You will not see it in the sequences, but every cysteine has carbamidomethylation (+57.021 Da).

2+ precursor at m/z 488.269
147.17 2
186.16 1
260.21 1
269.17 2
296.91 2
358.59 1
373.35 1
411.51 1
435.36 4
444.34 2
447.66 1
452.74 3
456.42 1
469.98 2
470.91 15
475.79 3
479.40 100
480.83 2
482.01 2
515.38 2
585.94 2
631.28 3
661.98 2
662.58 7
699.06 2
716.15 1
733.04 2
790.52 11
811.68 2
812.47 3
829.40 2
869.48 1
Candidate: ANGAM[Oxidation]AALLK 99%
Elemental formula: C41H74N12O13S; Cleavages seen: 8 of 9; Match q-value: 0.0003; Stretches of unproven order: G3-A4
Assigned peaks: 147.17: y1; 260.21: y2; 373.35: y3; 444.34: y4; 452.74: y9++; 479.40: parent-H2O++; 515.38: y5; 662.58: y6; 790.52: y8; 812.47: b9-NH3; 829.40: b9

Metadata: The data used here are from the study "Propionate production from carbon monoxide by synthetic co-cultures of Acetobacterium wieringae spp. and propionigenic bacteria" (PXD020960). Species in the dataset: Acetobacterium wieringae and Anaerotignum neopropionicum DSM 3847. Recorded for this sample: strain: Acetobacterium wieringae strain JM + Anaerotignum neopropionicum DSM 3847; material: cell pellet; treatment: carbon monoxide with 20 mM acetate; medium: basal medium with 1 mM formate, 0.1 g/L yeast extract, 20 mM acetate, CO/N2/CO2 (50:30:20) headspace; time: day 4; extract: SDS lysate, in-gel trypsin digest; fraction: gel slice 1. The proteins underwent trypsin digestion. The fragmentation method was CID, and the measurements were made on LTQ Orbitrap. Fragments were measured at unit resolution, so match them within 0.5 m/z.